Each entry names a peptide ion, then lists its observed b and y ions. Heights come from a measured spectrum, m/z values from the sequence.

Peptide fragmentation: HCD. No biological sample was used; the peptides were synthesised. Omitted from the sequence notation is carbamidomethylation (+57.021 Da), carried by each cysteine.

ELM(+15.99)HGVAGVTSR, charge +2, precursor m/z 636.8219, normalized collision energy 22
175.1190 <6> y1
363.1987 <25> y3
390.1693 <27> b3
442.2408 <51> y9^2+
515.7585 <100> y10^2+
519.2885 <35> y5
527.2283 <31> b4
572.3006 <31> y11^2+
584.2497 <20> b5
590.3256 <73> y6
683.3181 <35> b6
689.3940 <29> y7
746.4155 <100> y8
754.3552 <20> b7
883.4744 <82> y9
910.4451 <8> b9

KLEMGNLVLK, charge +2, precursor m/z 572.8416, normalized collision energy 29
147.1128 <31> y1
242.1863 <23> b2
260.1969 <44> y2
359.2653 <9> y3
371.2289 <8> b3
393.7126 <6> b7^2+
443.2468 <2> b8^2+
472.3493 <3> y4
502.2694 <6> b4
559.2908 <1> b5
643.4138 <21> y6
673.3338 <10> b6
774.4542 <34> y7
786.4178 <28> b7
885.4863 <50> b8
903.4968 <100> y8
998.5703 <22> b9
1016.5809 <74> y9

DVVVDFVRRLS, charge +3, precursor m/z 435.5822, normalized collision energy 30
215.1026 <10> b2
314.1711 <1> b3
389.2401 <16> y6^2+
446.7536 <7> y7^2+
496.2878 <30> y8^2+
545.8220 <100> y9^2+

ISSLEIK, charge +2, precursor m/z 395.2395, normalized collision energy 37
147.1128 <69> y1
201.1234 <69> b2
260.1969 <100> y2
288.1554 <43> b3
389.2395 <12> y3
502.3235 <12> y4
530.2820 <4> b5
589.3555 <20> y5
676.3876 <43> y6

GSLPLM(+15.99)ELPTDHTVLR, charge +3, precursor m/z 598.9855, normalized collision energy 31
145.0608 <1> b2
175.1190 <8> y1
258.1448 <1> b3
288.2030 <2> y2
313.1927 <9> y5^2+
387.2714 <4> y3
421.2299 <1> y7^2+
469.7563 <34> y8^2+
488.3191 <15> y4
526.2984 <9> y9^2+
590.8196 <9> y10^2+
625.3780 <21> y5
664.3373 <40> y11^2+
720.8794 <19> y12^2+
740.4050 <6> y6
769.4058 <52> y13^2+
841.4526 <9> y7
938.5054 <100> y8
1051.5895 <10> y9
1180.6321 <10> y10
1327.6675 <2> y11

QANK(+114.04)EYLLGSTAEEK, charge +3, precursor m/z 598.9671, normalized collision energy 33
147.1128 <6> y1
200.1030 <4> b2
276.1554 <13> y2
314.1459 <3> b3
343.1668 <1> b5^2+
405.1980 <7> y3
417.7138 <1> y8^2+
424.6985 <1> b6^2+
476.2351 <11> y4
481.2405 <2> b7^2+
556.2838 <1> b4
577.2828 <11> y5
664.3148 <17> y6
685.3264 <5> b5
721.3363 <100> y7
798.3992 <2> y13^2+
834.4203 <46> y8
848.3897 <7> b6
947.5044 <7> y9
961.4738 <7> b7
1110.5677 <2> y10

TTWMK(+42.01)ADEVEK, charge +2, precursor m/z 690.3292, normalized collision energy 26
147.1128 <7> y1
203.1026 <17> b2
276.1554 <7> y2
375.2238 <5> y3
389.1819 <16> b3
430.7216 <2> y7^2+
496.2419 <7> y8^2+
504.2664 <7> y4
520.2224 <3> b4
589.2816 <100> y9^2+
619.2933 <14> y5
639.8054 <6> y10^2+
690.3304 <64> y6
860.4360 <60> y7
991.4765 <56> y8
1005.4346 <1> b8
1104.5031 <1> b9
1177.5558 <40> y9

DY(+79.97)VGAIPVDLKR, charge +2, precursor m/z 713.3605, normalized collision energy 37
175.1190 <22> y1
303.2139 <2> y2
359.0639 <62> b2
364.2267 <3> y6^2+
416.2980 <20> y3
456.2873 <2> y8^2+
458.1323 <10> b3
515.1537 <13> b4
531.3250 <6> y4
534.3322 <1> y10^2+
586.1909 <11> b5
630.3933 <3> y5
655.8470 <2> y11^2+
727.4461 <100> y6
840.5302 <17> y7
911.5673 <9> y8
968.5887 <46> y9
1067.6571 <11> y10